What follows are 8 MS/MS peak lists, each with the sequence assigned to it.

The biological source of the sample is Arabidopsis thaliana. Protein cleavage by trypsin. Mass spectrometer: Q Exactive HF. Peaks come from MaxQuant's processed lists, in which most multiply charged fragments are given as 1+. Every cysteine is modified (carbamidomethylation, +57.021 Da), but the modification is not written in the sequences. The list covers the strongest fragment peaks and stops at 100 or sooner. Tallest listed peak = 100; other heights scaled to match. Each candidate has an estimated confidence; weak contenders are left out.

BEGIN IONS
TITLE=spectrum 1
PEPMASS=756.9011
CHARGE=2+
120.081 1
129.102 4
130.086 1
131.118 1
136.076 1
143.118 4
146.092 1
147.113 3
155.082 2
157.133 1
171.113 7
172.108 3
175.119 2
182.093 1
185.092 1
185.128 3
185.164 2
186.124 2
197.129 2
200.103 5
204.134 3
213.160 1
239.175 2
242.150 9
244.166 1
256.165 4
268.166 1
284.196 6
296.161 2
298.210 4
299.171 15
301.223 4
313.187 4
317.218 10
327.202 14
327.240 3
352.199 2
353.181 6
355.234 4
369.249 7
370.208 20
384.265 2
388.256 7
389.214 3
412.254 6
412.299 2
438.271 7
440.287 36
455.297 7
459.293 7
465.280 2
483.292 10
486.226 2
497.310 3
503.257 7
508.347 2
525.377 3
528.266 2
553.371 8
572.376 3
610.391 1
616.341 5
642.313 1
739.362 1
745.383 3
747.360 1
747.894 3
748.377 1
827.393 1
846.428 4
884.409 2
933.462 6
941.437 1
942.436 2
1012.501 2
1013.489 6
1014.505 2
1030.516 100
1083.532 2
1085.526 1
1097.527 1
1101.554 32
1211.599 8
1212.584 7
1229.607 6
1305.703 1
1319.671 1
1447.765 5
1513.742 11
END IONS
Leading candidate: IGIQAPSTEINNQK
Est. probability: 0.99
Peak assignments: {"129.10": "y1-H2O", "130.09": "y1-NH3", "143.12": "a2", "147.11": "y1", "171.11": "b2", "172.11": "internal QA-CO", "185.09": "internal PS", "200.10": "internal QA", "242.15": "internal IQ", "284.20": "b3", "299.17": "internal GIQ", "313.19": "internal IQA", "370.21": "internal GIQA", "389.21": "y3", "412.25": "b4", "455.30": "a5", "465.28": "b5-H2O", "483.29": "b5", "486.23": "y4-NH3", "503.26": "y4", "528.27": "internal PSTEI", "616.34": "y5", "642.31": "internal PSTEIN", "745.38": "y6", "747.89": "parent-H2O^2", "846.43": "y7", "933.46": "y8", "1012.50": "y9-H2O", "1013.49": "y9-NH3", "1030.52": "y9", "1083.53": "y10-H2O", "1101.55": "y10", "1211.60": "y11-H2O", "1212.58": "y11-NH3", "1229.61": "y11"}

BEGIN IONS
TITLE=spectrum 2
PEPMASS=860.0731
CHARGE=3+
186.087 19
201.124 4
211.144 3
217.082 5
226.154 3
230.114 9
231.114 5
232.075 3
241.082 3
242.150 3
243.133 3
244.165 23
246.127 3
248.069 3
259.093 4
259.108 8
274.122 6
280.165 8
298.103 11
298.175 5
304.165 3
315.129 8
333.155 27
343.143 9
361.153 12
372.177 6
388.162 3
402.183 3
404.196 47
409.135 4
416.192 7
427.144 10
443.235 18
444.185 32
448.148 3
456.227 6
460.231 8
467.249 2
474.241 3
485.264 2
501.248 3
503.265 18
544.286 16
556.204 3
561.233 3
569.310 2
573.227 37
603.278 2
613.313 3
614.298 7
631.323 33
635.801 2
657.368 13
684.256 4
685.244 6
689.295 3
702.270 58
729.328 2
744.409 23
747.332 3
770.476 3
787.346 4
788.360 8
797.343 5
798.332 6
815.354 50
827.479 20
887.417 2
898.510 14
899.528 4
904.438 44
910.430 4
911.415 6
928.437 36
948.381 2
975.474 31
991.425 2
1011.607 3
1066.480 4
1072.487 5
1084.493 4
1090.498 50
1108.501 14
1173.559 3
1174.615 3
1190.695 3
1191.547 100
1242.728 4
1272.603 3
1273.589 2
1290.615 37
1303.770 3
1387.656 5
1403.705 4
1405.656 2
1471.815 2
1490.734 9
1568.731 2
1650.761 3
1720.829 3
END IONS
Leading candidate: (pyro)-QFGQEEIICSLVTDACIQVCPK
Est. probability: 0.99
Peak assignments: {"186.09": "internal GQ", "201.12": "internal SL", "217.08": "internal TD", "226.15": "y2-H2O", "231.11": "a2", "232.08": "internal AC", "241.08": "internal EE-H2O", "242.15": "internal IQ", "243.13": "internal EI", "244.17": "y2", "246.13": "internal IC-CO", "248.07": "internal CS", "259.09": "internal EE", "259.11": "b2", "274.12": "internal IC", "315.13": "internal GQE", "333.16": "internal FGQ", "343.14": "internal ICS-H2O", "361.15": "internal ICS", "372.18": "internal EEI", "388.16": "internal QVC", "402.18": "internal CIQ", "404.20": "y3", "416.19": "a4", "444.19": "b4", "448.15": "internal TDAC", "474.24": "internal IICS", "501.25": "internal CIQV", "503.27": "y4", "556.20": "b5-NH3", "573.23": "b5", "614.30": "y5-NH3", "631.32": "y5", "684.26": "b6-H2O", "685.24": "b6-NH3", "702.27": "b6", "744.41": "y6", "797.34": "b7-H2O", "798.33": "b7-NH3", "815.35": "b7", "887.42": "y7-NH3", "904.44": "y7", "910.43": "b8-H2O", "911.42": "b8-NH3", "928.44": "b8", "975.47": "y8", "1072.49": "y9-H2O", "1090.50": "y9", "1191.55": "y10", "1272.60": "y11-H2O", "1273.59": "y11-NH3", "1290.62": "y11", "1387.66": "b12", "1403.71": "y12", "1490.73": "y13", "1650.76": "y14"}

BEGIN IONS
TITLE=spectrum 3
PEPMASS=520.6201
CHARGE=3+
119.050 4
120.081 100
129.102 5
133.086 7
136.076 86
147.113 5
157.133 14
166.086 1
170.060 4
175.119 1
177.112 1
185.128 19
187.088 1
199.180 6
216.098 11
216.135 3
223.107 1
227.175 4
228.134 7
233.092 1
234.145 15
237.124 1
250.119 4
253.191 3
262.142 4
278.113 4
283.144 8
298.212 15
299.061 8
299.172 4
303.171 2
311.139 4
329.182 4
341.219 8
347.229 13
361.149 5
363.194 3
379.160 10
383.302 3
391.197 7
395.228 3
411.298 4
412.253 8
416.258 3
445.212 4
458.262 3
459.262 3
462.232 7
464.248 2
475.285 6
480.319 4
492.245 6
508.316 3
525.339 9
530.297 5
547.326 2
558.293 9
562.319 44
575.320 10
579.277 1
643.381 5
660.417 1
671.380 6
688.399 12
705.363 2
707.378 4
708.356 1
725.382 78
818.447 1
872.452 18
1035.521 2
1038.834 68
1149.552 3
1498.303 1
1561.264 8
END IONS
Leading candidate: LALLNYFYSQISK
Est. probability: 0.99
Peak assignments: {"120.08": "Imm-F", "129.10": "y1-H2O", "136.08": "Imm-Y", "147.11": "y1", "157.13": "a2", "185.13": "b2", "199.18": "internal LL-CO", "216.10": "internal SQ", "216.14": "y2-H2O", "227.18": "internal LL", "228.13": "internal LN", "234.15": "y2", "250.12": "internal NY-CO", "278.11": "internal NY", "283.14": "internal YF-CO", "298.21": "b3", "311.14": "internal YF", "329.18": "internal SQI", "341.22": "internal LLN", "347.23": "y3", "361.15": "internal YSQ-H2O", "363.19": "y6^2", "379.16": "internal YSQ", "383.30": "a4", "391.20": "internal LNY", "411.30": "b4", "412.25": "internal ALLN", "458.26": "y4-NH3", "475.29": "y4", "492.25": "internal YSQI", "508.32": "b5-NH3", "525.34": "b5", "562.32": "y5", "671.38": "b6-NH3", "688.40": "b6", "707.38": "y6-H2O", "708.36": "y6-NH3", "725.38": "y6", "818.45": "b7-NH3", "872.45": "y7", "1035.52": "y8", "1149.55": "y9"}

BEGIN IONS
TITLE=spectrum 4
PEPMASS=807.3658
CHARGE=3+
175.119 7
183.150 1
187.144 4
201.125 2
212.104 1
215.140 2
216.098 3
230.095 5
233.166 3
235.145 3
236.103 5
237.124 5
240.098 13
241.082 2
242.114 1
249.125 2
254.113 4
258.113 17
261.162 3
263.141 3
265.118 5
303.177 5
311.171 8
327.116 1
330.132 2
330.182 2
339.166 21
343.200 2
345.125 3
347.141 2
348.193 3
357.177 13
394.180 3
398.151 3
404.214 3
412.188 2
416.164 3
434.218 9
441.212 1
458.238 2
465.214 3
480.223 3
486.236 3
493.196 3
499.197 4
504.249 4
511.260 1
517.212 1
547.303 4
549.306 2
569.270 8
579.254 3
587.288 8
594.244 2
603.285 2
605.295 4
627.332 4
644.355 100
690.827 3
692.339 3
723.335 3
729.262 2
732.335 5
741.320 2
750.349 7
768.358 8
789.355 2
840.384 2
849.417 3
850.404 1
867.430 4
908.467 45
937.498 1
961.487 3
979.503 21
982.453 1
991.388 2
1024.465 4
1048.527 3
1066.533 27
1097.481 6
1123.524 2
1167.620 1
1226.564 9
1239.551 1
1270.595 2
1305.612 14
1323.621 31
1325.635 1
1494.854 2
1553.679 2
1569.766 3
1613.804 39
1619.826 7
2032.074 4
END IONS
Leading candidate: EQVFTYVDDPCSATYPLMQR
Est. probability: 0.99
Peak assignments: {"175.12": "y1", "235.15": "internal YV-CO", "237.12": "internal TY-CO", "240.10": "b2-H2O", "241.08": "b2-NH3", "249.13": "internal FT", "258.11": "b2", "263.14": "internal YV", "265.12": "internal TY", "303.18": "y2", "330.13": "internal VDD", "330.18": "internal VFT-H2O", "339.17": "b3-H2O", "345.13": "internal PCS", "348.19": "internal VFT", "357.18": "b3", "404.21": "y6^2", "412.19": "internal FTY", "416.16": "internal PCSA", "434.22": "y3", "486.24": "b4-H2O", "493.20": "internal YVDD", "504.25": "b4", "511.26": "internal VFTY", "517.21": "internal PCSAT", "547.30": "y4", "587.29": "b5-H2O", "605.30": "b5", "627.33": "y5-NH3", "644.36": "y5", "750.35": "b6-H2O", "768.36": "b6", "849.42": "b7-H2O", "850.40": "b7-NH3", "867.43": "b7", "908.47": "y7", "961.49": "y8-H2O", "979.50": "y8", "982.45": "b8", "1048.53": "y9-H2O", "1066.53": "y9", "1097.48": "b9", "1226.56": "y10", "1305.61": "y11-H2O", "1323.62": "y11", "1553.68": "y13"}

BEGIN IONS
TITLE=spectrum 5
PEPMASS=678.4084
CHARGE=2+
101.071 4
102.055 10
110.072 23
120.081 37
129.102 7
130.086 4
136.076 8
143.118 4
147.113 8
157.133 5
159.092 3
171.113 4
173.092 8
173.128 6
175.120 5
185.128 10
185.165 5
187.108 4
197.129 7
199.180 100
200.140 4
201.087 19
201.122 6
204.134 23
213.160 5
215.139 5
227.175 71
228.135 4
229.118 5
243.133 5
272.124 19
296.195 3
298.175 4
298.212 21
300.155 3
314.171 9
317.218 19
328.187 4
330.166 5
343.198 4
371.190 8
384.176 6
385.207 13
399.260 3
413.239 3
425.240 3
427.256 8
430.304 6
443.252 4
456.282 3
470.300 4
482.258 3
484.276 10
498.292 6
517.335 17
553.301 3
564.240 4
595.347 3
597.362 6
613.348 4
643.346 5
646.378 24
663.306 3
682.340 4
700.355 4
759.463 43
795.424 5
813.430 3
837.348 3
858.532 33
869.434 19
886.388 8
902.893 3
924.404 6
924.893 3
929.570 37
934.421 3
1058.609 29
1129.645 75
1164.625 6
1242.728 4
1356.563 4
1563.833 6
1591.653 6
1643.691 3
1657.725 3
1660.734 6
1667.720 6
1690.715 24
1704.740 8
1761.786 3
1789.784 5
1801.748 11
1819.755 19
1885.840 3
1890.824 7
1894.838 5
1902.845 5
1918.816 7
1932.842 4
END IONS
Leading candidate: LLAEAVLESIIGK
Est. probability: 0.99
Peak assignments: {"102.06": "Imm-E", "129.10": "y1-H2O", "130.09": "y1-NH3", "143.12": "internal AV-CO", "147.11": "y1", "157.13": "internal LA-CO", "171.11": "internal AV", "173.09": "internal AE-CO", "173.13": "internal SI-CO", "185.13": "internal LA", "185.17": "internal VL-CO", "187.11": "y2-NH3", "199.18": "a2", "201.09": "internal AE", "201.12": "internal SI", "204.13": "y2", "213.16": "internal VL", "215.14": "internal LE-CO", "227.18": "b2", "243.13": "internal LE", "272.12": "internal AEA", "298.21": "b3", "300.16": "internal EAV", "314.17": "internal LAE", "317.22": "y3", "330.17": "internal LES", "371.19": "internal AEAV", "385.21": "internal LAEA", "399.26": "a4", "413.24": "internal EAVL", "427.26": "b4", "430.30": "y4", "443.25": "internal LESI", "456.28": "y9-H2O^2", "470.30": "a5", "498.29": "b5", "517.34": "y5", "597.36": "b6", "613.35": "y12-NH3^2", "646.38": "y6", "759.46": "y7", "858.53": "y8", "929.57": "y9", "1058.61": "y10", "1129.65": "y11", "1242.73": "y12"}

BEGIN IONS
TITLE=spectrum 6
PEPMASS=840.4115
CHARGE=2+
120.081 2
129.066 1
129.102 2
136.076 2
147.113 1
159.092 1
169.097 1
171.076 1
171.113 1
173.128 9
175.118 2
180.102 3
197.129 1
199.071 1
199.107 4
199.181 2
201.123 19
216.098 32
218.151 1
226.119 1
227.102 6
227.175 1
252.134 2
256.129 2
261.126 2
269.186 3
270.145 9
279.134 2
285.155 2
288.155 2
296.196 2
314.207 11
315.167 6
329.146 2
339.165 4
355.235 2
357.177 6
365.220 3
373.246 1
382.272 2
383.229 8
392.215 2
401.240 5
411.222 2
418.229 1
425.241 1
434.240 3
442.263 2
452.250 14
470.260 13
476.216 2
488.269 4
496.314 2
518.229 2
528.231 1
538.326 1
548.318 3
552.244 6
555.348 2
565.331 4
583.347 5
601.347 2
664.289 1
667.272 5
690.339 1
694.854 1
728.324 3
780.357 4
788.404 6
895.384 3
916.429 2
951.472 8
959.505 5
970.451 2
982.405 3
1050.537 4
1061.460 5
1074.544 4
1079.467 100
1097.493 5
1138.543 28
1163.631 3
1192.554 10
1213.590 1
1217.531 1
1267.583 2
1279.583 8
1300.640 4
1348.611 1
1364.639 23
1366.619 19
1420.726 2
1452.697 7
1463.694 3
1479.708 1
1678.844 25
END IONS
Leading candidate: SLISSLPSDIDCSGTK
Est. probability: 0.99
Peak assignments: {"129.10": "y1-H2O", "147.11": "y1", "173.13": "a2", "199.18": "internal LI-CO", "201.12": "b2", "227.18": "internal LI", "288.16": "y3-NH3", "296.20": "b3-H2O", "314.21": "b3", "373.25": "a4", "383.23": "b4-H2O", "392.22": "y4", "401.24": "b4", "470.26": "b5-H2O", "488.27": "b5", "528.23": "internal PSDID", "552.24": "y5", "583.35": "b6-H2O", "667.27": "y6", "780.36": "y7", "895.38": "y8", "982.41": "y9", "1061.46": "y10-H2O", "1079.47": "y10", "1192.55": "y11", "1279.58": "y12", "1348.61": "y13-H2O", "1366.62": "y13", "1479.71": "y14"}

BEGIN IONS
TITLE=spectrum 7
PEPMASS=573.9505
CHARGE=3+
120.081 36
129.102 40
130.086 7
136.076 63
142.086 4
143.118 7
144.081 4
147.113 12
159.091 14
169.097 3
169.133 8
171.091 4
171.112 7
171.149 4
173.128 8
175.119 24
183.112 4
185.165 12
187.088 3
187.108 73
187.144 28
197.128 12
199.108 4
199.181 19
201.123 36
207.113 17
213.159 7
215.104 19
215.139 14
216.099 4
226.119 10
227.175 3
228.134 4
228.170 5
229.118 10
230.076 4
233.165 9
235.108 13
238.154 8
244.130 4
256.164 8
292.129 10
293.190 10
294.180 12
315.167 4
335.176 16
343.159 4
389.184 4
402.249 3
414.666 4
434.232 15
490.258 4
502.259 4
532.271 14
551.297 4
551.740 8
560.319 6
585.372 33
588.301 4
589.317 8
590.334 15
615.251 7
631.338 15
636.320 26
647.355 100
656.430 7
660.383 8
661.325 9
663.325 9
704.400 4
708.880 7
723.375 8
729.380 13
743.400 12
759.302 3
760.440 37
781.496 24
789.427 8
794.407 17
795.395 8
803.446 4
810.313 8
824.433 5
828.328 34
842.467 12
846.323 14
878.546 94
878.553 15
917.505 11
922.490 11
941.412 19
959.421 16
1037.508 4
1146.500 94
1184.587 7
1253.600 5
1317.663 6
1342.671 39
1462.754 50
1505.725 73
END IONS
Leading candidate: DVYASFDKYVEVER
Est. probability: 0.99
Peak assignments: {"120.08": "Imm-F", "136.08": "Imm-Y", "175.12": "y1", "187.11": "a2", "215.10": "b2", "532.27": "y4", "631.34": "y5", "636.32": "y10^2", "663.33": "y11-NH3^2", "794.41": "y6", "922.49": "y7", "1037.51": "y8", "1184.59": "y9", "1253.60": "y10-H2O", "1342.67": "y11", "1505.73": "y12"}

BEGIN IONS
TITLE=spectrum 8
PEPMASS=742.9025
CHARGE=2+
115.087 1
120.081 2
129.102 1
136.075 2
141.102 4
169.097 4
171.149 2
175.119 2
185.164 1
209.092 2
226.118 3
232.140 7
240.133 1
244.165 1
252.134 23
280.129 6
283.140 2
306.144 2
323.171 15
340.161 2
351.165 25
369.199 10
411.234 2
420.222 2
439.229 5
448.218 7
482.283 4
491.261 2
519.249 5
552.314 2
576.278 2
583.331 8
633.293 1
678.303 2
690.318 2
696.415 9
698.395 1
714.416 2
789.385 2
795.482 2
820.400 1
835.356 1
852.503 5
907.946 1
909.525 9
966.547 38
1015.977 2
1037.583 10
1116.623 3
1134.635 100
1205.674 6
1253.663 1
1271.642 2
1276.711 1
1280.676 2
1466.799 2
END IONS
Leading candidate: (pyro)-QPAAPAGGGVITLHGR
Est. probability: 0.99
Peak assignments: {"141.10": "internal PA-CO", "169.10": "internal PA", "175.12": "y1", "209.09": "b2", "226.12": "internal PAG", "232.14": "y2", "240.13": "internal PAA", "252.13": "a3", "280.13": "b3", "283.14": "internal PAGG", "323.17": "a4", "340.16": "internal PAGGG", "351.17": "b4", "369.20": "y3", "420.22": "a5", "439.23": "internal PAGGGV", "448.22": "b5", "482.28": "y4", "576.28": "b7", "583.33": "y5", "633.29": "b8", "690.32": "b9", "696.42": "y6", "789.39": "b10", "795.48": "y7", "852.50": "y8", "909.53": "y9", "966.55": "y10", "1037.58": "y11", "1134.64": "y12", "1205.67": "y13", "1253.66": "b14", "1276.71": "y14"}